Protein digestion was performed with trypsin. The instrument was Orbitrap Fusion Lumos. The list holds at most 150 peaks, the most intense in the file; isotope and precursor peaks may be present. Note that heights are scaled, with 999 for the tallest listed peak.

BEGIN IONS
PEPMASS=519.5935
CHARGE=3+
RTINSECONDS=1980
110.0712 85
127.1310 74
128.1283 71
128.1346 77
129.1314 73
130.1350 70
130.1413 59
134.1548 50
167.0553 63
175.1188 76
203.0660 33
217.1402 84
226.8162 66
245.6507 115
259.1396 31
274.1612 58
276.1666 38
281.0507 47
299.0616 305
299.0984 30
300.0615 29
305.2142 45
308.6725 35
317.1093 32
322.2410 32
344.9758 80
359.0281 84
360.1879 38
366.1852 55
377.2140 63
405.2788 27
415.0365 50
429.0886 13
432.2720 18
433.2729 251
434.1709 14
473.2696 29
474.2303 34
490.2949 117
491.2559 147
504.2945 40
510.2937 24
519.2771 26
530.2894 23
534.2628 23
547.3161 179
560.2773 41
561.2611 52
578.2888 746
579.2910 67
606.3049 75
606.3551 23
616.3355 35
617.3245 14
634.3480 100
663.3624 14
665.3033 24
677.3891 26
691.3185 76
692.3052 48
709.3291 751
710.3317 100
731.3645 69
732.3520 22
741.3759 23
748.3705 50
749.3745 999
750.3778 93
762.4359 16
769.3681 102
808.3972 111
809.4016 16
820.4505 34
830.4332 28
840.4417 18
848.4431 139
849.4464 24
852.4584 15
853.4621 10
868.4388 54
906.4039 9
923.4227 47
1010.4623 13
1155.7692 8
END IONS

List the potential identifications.
[TMTpro]-QGGSDVMSNTTR [99%]

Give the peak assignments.
b5+ = 749.37 | y6+ = 709.33 | y5+ = 578.29 | b1+ = 433.27 | b3+ = 547.32 | y4+ = 491.26 | b6+ = 848.44 | b2+ = 490.29 | y7+ = 808.40 | b4+ = 634.35 | y6+ isotope = 710.33 | b5+ isotope = 750.38 | tag reporter = 128.13 | y1+ = 175.12 | y6-H2O+ = 691.32 | tag reporter = 127.13 | tag reporter = 129.13 | tag reporter = 128.13 | tag reporter = 130.14 | b5-H2O+ = 731.36 | y5+ isotope = 579.29 | y3+ = 377.21 | tag reporter = 130.14 | y5-NH3+ = 561.26 | tag reporter = 134.15 | y6-NH3+ = 692.31 | y8+ = 923.42 | intact tag = 305.21 | y5-H2O+ = 560.28 | y2+ = 276.17 | y3-NH3+ = 360.19 | b4-H2O+ = 616.34 | y4-NH3+ = 474.23 | a6+ = 820.45 | internal SD = 203.07 | internal GGSD = 317.11 | y2-NH3+ = 259.14 | b2-NH3+ = 473.27 | b6-H2O+ = 830.43 | a1+ = 405.28 | b6+ isotope = 849.45 | a4+ = 606.36 | b3-NH3+ = 530.29 | b5-NH3+ = 732.35 | y7+ isotope = 809.40 | b4-NH3+ = 617.32 | internal MSNT = 434.17 | y9+ = 1010.46 | y8-NH3+ = 906.40

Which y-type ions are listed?
y1, y2, y3, y4, y5, y6, y7, y8 and y9.

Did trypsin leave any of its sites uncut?
None were missed.

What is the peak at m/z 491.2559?
The signal at m/z 491.2559 corresponds to y4+, namely the last 4 residues (NTTR), charge 1+.